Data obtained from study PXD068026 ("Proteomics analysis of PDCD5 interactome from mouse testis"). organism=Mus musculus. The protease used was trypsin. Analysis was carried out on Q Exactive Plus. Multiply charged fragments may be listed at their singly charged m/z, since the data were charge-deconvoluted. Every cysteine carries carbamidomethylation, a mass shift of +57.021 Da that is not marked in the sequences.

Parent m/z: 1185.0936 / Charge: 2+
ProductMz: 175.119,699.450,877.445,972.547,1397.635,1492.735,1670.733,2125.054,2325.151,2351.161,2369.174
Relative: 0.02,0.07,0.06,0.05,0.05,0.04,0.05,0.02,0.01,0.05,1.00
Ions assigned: y1 = 175.119, y6 = 699.450, b8 = 877.445, y9 = 972.547, b13 = 1397.635, y14 = 1492.735, b16 = 1670.733, y20 = 2125.054, parent = 2369.174
Likeliest peptide: MLPTIIADNAGYDSADLVAQLR with a sodium ion in place of a proton (+21.982 Da) (unlocalised)
Conf.: 0.40